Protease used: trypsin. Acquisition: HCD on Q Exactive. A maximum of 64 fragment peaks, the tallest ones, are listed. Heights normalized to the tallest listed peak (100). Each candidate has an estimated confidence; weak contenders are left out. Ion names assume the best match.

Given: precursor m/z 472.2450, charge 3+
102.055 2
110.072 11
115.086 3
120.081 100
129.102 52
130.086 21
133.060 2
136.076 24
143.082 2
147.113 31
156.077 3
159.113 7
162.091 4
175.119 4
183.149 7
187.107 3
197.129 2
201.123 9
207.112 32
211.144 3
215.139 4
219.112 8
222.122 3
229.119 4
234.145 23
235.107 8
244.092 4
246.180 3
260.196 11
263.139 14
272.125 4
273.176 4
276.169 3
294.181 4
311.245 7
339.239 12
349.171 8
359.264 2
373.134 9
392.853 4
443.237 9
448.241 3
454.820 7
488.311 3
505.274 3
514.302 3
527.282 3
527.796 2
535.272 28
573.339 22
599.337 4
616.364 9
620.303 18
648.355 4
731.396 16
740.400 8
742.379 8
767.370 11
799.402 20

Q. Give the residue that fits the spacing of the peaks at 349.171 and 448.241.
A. The peaks are 99.070 apart, matching valine (V) with residue mass 99.068.

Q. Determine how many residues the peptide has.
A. The peptide has 13 residues.

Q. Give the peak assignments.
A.
y1	147.11
y2	234.15
y3	349.17
y4	448.24
y5	535.27
y6	648.36
b5	505.27
b6	620.30
b7	767.37
y1-H2O	129.10
y1-NH3	130.09
int(SV-CO)	159.11
int(SV)	187.11
int(LS)	201.12
immonium F	120.08
immonium Y	136.08

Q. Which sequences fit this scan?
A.
* KGVGYDFLSVDSK | secure

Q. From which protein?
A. General negative regulator of transcription subunit 1 (CDC39, P25655), residues 1921 to 1933.

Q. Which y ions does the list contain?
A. y1, y2, y3, y4, y5 and y6.

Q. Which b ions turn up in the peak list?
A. b5, b6 and b7.